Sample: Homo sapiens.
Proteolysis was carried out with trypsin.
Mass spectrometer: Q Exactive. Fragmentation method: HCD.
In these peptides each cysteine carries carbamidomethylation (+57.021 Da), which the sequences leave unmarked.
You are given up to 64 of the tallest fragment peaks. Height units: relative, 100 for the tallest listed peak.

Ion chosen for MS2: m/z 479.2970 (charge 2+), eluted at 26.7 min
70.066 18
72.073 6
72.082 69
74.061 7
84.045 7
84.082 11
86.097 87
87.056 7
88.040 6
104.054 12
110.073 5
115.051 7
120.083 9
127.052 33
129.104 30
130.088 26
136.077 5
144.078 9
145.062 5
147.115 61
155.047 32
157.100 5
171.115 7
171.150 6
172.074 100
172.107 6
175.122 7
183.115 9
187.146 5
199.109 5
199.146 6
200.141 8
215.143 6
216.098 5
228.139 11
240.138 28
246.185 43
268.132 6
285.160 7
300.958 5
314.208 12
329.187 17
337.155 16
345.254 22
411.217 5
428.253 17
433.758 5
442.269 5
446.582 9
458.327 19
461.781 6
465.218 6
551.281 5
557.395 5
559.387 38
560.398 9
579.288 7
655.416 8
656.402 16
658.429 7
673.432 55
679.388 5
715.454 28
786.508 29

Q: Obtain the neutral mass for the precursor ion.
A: 956.579 Da, found by subtracting 1.00728 from the m/z and multiplying the difference by 2.

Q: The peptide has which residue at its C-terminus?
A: Lysine, symbol K.

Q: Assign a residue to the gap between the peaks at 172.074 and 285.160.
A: Here the gap is 113.086, a match for leucine or isoleucine (L/I) with its residue mass of 113.084.

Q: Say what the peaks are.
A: 72.082 is V immonium; 74.061 is T immonium; 84.082 is K-NH3 immonium; 86.097 is L/I immonium; 87.056 is N immonium; 129.104 is y1-H2O; 130.088 is y1-NH3; 144.078 is a2; 147.115 is y1; 155.047 is b2-NH3; 171.150 is int VV-CO; 172.074 is b2; 187.146 is int TL-CO; 199.146 is int VV; 200.141 is int NL-CO; 215.143 is int TL; 228.139 is int NL; 246.185 is y2; 268.132 is b3-NH3; 285.160 is b3; 329.187 is int LNT; 345.254 is y3; 428.253 is int NTLV; 442.269 is y8-NH3^2; 559.387 is y5; 655.416 is y6-H2O; 656.402 is y6-NH3; 673.432 is y6

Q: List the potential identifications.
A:
* GNLNTLVVK (very high, 99%)

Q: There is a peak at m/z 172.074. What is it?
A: At m/z 172.074 the ion is b2, which denotes the first 2 residues (GN), charge 1+.